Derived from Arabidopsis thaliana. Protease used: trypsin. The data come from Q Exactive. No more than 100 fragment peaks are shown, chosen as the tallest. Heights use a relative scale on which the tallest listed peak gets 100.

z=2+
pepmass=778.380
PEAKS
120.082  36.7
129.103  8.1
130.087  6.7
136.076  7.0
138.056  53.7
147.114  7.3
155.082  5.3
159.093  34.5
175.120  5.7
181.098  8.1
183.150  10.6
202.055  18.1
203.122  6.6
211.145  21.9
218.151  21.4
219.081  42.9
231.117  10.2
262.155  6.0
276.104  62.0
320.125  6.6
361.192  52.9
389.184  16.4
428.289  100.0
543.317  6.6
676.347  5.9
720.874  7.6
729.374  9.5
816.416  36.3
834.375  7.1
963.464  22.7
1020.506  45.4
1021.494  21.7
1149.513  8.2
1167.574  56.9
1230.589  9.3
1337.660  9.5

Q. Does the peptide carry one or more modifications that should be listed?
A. Yes. To be listed: oxidation on M2.

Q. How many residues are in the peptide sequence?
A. 15 residues long.

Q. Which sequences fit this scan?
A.
* AM[Oxidation]GIFGFSGEDPIAK | 0.99

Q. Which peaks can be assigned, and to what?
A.
F immonium: 120.082
y1-H2O: 129.103
y1-NH3: 130.087
y1: 147.114
b2-CH4SO: 155.082
PI-CO internal: 183.150
PI internal: 211.145
y2: 218.151
b2: 219.081
b3: 276.104
a4: 361.192
b4: 389.184
y4: 428.289
y5: 543.317
b7-CH4SO: 676.347
y7: 729.374
y8: 816.416
y10: 1020.506
y11: 1167.574

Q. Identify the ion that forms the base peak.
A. mz=428.289; ion=y4; description=the last 4 residues (PIAK), charge 1+

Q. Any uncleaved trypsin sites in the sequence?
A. No, none.